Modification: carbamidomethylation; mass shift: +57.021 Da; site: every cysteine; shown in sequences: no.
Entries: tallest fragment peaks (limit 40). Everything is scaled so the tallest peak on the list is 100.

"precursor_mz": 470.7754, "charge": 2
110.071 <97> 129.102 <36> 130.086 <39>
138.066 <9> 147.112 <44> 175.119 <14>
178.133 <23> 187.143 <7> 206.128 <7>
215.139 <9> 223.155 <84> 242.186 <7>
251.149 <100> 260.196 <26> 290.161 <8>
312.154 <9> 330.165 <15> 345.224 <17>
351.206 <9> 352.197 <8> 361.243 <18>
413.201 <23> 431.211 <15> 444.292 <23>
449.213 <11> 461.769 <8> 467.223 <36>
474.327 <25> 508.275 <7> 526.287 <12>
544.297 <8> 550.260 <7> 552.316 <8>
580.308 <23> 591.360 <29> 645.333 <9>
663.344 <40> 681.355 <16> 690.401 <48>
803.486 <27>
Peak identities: b2 251.149; H immonium 110.071; a2 223.155; y6 690.401; y1 147.112; b6-18 663.344; y1-17 130.086; y1-18 129.102; b4 467.223; y7 803.486; y2 260.196; y4 474.327; b5 580.308; y3 361.243; b6 681.355; int. TDIT 431.211; int. LTD 330.165; b4-18 449.213; int. LT 215.139; int. LTD-18 312.154; precursor-18(2+) 461.769; b3 352.197; a5 552.316; int. LT-28 187.143; y2-18 242.186
Leading candidate: HLTDITLK
Confidence: 99%
Formula: C42H73N11O13 | Calculated mass: 939.5389 Da | Intensity explained: 79% | Taxon: Homo sapiens | Neutral mass: 939.536 Da

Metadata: The sample derives from Homo sapiens. Peptide fragmentation: HCD.